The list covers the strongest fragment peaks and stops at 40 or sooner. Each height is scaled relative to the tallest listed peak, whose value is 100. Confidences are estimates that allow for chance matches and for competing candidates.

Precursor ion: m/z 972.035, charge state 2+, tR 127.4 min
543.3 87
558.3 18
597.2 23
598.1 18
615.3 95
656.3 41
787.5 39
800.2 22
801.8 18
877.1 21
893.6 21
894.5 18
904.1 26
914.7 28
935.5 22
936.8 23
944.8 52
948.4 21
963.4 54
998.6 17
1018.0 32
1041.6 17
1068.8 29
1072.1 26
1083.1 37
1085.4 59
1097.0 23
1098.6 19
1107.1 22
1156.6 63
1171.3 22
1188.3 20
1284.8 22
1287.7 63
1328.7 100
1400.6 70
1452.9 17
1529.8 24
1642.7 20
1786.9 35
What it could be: {"(tmt)-ALELMGQLQDQQALR": "99%"}
PTMs: a TMT 6/10/11-plex tag on the N-terminus | Intensity explained: 49% | Bond coverage: 6 of 14 | Protein match: Huntingtin-interacting protein 1-related protein (HIP1R, O75146) | Protein's organism: Homo sapiens | Order taken from the database: G6-D10, Q11-R15
Assigned peaks: 543.3 [b_3+]; 597.2 [y_5-H2O+]; 615.3 [y_5+]; 656.3 [b_4+]; 787.5 [b_5+]; 963.4 [p-H2O++]; 1156.6 [y_10+]; 1287.7 [y_11+]; 1328.7 [b_10+]; 1400.6 [y_12+]; 1529.8 [y_13+]; 1642.7 [y_14+]

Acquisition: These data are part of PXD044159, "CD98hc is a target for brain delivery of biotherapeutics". The sample was sourced from Homo sapiens. Enzyme: trypsin. Instrument: Orbitrap Fusion; fragmentation: CID. Fragments were measured at unit resolution, so match them within 0.5 m/z.